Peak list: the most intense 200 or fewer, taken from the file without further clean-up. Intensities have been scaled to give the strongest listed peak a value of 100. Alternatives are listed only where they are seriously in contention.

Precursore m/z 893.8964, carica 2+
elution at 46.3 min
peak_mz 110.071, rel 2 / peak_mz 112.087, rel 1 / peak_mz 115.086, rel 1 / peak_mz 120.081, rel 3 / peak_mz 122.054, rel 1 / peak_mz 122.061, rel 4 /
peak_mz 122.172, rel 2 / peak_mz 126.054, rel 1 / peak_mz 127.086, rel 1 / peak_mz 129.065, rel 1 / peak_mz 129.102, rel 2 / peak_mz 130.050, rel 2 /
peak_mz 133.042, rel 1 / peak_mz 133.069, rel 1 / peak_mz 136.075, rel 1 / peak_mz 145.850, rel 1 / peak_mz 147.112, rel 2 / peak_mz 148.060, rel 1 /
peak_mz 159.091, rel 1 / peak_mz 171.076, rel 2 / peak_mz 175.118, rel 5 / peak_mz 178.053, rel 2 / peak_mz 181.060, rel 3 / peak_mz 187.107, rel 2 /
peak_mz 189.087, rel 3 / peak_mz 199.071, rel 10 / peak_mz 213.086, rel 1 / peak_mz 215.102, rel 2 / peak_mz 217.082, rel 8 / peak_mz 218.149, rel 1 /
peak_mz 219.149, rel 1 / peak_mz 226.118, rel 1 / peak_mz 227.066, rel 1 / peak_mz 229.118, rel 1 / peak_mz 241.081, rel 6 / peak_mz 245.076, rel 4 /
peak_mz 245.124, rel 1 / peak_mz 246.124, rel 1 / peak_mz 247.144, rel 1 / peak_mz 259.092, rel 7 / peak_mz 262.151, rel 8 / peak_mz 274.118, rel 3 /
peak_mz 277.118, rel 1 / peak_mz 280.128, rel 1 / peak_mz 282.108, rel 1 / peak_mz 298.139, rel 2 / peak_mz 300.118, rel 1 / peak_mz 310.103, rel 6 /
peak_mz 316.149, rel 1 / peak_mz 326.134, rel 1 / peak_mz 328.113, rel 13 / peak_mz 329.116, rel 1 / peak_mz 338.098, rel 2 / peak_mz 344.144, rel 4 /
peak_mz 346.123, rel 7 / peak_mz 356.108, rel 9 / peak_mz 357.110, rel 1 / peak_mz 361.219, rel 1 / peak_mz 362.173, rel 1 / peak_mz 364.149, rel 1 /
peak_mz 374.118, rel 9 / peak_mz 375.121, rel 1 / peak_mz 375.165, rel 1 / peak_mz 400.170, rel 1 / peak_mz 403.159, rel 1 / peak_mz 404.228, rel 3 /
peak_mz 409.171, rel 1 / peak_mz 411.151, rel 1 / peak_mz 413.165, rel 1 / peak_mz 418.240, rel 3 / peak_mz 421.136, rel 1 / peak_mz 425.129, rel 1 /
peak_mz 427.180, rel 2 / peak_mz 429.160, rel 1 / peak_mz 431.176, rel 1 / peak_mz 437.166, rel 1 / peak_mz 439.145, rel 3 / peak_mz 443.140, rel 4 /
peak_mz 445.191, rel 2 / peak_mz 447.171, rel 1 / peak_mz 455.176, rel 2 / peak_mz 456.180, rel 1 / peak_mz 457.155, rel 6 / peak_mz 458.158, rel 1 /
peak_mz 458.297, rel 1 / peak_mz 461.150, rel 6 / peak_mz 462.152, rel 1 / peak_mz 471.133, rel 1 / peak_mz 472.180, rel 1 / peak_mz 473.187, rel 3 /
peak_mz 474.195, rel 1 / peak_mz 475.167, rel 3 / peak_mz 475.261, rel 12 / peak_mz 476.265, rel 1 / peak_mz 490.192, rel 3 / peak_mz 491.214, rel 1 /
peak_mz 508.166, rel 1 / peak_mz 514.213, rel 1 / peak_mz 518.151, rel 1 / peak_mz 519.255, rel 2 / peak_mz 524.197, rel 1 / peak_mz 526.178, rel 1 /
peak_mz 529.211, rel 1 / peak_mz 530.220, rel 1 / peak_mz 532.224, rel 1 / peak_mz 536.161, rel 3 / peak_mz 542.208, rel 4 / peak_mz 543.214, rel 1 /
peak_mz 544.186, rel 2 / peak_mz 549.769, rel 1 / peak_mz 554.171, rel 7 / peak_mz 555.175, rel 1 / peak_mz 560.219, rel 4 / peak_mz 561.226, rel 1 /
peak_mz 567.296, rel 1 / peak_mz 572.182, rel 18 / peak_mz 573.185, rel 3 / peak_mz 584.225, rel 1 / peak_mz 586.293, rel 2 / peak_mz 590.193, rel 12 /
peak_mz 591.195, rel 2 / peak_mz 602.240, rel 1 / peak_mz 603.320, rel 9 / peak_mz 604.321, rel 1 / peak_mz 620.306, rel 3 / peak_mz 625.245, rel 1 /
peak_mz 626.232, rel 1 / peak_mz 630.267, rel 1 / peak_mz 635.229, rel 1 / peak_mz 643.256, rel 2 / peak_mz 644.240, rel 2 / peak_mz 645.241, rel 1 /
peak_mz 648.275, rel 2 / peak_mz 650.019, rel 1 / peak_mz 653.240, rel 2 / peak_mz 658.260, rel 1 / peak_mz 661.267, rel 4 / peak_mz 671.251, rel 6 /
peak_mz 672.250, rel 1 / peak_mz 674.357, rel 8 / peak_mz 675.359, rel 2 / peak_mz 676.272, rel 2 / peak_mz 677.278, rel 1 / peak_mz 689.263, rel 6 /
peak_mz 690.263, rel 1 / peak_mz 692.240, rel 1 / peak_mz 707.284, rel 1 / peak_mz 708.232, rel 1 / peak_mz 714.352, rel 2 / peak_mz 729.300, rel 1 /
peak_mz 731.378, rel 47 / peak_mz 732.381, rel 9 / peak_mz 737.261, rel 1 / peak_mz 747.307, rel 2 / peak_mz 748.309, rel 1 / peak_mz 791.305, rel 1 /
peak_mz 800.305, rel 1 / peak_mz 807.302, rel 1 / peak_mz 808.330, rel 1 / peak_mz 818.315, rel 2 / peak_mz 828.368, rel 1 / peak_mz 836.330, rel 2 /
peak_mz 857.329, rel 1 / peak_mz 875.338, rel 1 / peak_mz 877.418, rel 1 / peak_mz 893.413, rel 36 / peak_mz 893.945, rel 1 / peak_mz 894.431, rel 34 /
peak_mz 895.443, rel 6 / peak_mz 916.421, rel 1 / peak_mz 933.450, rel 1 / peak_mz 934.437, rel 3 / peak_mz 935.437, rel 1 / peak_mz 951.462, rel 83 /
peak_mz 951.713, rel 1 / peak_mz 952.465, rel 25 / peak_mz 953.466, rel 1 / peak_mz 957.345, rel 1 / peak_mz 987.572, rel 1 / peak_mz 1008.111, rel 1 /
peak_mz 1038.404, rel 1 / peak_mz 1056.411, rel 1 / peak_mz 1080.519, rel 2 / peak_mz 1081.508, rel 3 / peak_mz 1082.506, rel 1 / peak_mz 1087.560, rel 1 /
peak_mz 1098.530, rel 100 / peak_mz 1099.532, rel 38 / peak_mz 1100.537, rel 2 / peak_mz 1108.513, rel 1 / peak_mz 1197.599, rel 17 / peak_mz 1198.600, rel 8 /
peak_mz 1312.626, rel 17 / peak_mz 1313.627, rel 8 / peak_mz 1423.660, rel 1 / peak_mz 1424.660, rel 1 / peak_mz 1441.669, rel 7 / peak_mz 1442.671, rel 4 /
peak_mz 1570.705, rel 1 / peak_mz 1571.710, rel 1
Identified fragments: 175.118 y1 +R; 262.151 y2 +S; 361.219 y3 +V; 418.240 y4 +G; 475.261 y5 +G; 603.320 y6 +Q; 674.357 y7 +A; 731.378 y8 +G; 951.462 y10 +GY; 1098.530 y11 +F; 549.769 y11^2; 1197.599 y12 +V; 1312.626 y13 +D; 1441.669 y14 +E; 1570.705 y15 +E; 217.082 b2 +ES; 346.123 b3 +E; 475.167 b4 +E; 590.193 b5 +D; 689.263 b6 +V; 836.330 b7 +F; 1056.411 b9 +GY; 245.124 y2-17; 586.293 y6-17; 714.352 y8-17; 877.418 y9-17; 933.450 y10-18; 934.437 y10-17; 1080.519 y11-18; 1081.508 y11-17; 1423.660 y14-18; 199.071 b2-18; 328.113 b3-18; 457.155 b4-18; 572.182 b5-18; 671.251 b6-18; 818.315 b7-18; 875.338 b8-18; 1038.404 b9-18; 189.087 a2; 447.171 a4; 661.267 a6; 808.330 a7; 129.065 GA internal; 187.107 VS internal; 215.102 DV internal; 219.149 VF-28 internal; 227.066 ED-18 internal; 241.081 EE-18 internal; 245.076 ED internal; 247.144 VF internal; 259.092 EE internal; 326.134 EDV-18 internal; 344.144 EDV internal; 356.108 EED-18 internal; 362.173 DVF internal; 374.118 EED internal; 461.150 SEED internal; 473.187 EEDV internal; 491.214 EDVF internal; 112.087 imm(R-17); 120.081 imm(F); 136.075 imm(Y); 329.116 b3-18 isotope; 357.110 EED-18 internal isotope; 375.121 EED internal isotope; 458.158 b4-18 isotope; 462.152 SEED internal isotope; 476.265 y5 isotope; 573.185 b5-18 isotope; 591.195 b5 isotope; 604.321 y6 isotope; 672.250 b6-18 isotope; 675.359 y7 isotope; 690.263 b6 isotope; 732.381 y8 isotope; 935.437 y10-17 isotope; 952.465 y10 isotope; 953.466 y10 2nd isotope; 1082.506 y11-17 isotope; 1099.532 y11 isotope; 1100.537 y11 2nd isotope; 1198.600 y12 isotope; 1313.627 y13 isotope; 1424.660 y14-18 isotope; 1442.671 y14 isotope; 1571.710 y15 isotope
Putative peptide: ESEEDVFGYGAQGGVSR
Reliability: 0.99
Could also be: none found
Mods: none | Chemical formula: C75H111N21O30 | Calculated mass: 1785.7806 Da | Error: -1.3 ppm | Intensity explained: 73% | Cleavages seen: 14 of 16 | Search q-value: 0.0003 | Neutral mass: 1785.778 Da | Residues the ladder does not order: E1-S2, G8-Y9

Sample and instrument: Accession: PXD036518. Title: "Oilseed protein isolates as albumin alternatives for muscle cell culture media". The protease used was trypsin. Instrument: Orbitrap Exploris 480 (fragmentation by HCD).